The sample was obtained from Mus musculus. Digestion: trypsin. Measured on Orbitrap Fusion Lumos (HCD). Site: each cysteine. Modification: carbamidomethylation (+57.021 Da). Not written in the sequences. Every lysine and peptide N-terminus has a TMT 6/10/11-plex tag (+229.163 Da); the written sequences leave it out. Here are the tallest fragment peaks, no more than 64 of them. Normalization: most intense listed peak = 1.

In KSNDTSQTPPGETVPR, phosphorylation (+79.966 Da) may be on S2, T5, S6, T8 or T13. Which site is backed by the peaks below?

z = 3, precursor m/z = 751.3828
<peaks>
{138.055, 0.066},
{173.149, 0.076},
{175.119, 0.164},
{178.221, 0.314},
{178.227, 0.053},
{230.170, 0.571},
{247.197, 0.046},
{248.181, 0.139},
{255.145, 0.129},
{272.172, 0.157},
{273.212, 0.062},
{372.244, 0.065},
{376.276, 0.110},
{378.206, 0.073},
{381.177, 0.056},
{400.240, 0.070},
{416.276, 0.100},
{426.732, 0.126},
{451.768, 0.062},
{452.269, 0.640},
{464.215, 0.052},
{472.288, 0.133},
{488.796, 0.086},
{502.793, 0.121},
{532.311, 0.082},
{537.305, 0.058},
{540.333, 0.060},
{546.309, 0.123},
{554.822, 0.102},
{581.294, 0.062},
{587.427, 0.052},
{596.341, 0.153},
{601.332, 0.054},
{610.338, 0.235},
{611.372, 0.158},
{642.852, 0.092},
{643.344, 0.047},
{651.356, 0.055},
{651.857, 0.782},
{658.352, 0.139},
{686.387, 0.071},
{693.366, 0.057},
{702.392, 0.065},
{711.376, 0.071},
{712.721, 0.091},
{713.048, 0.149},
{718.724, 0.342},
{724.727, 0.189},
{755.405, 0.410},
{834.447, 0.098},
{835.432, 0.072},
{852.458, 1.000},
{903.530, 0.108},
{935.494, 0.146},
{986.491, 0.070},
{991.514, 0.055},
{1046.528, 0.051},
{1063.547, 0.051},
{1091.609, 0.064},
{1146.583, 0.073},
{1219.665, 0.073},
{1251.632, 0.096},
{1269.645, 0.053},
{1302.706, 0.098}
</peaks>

ion(s): b6^2 at 546.309, b7^2 at 610.338 and b7 at 1219.665 | fits: T8 | does not fit: S6. A modification at T8 accounts for b5^2 at 502.793, b6^2 at 546.309 and b7^2 at 610.338, whereas one at T5 does not. y6 at 658.352, y7 at 755.405 and y8 at 852.458 can be explained by T8 but not by T13. The modified residue is T8: KSNDTSQT[Phospho]PPGETVPR.

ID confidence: confident
Identified fragments: y8 = 852.458 | b8-98^2 = 651.857 | b4^2 = 452.269 | intact tag = 230.170 | y7 = 755.405 | prec-98^3 = 718.724 | b7^2 = 610.338 | y1 = 175.119 | y2 = 272.172 | y9-98 = 935.494 | y6 = 658.352 | y4 = 472.288 | y2-17 = 255.145 | y8^2 = 426.732 | b6^2 = 546.309 | b5^2 = 502.793 | b4 = 903.530 | y8-18 = 834.447 | b8-98 = 1302.706 | y12-98 = 1251.632 | b7 = 1219.665 | y7^2 = 378.206 | y8-17 = 835.432 | b6 = 1091.609 | int PPGETV = 581.294 | b6-18^2 = 537.305 | int PPGE = 381.177 | y5 = 601.332 | b1 = 587.427 | y10-98 = 1063.547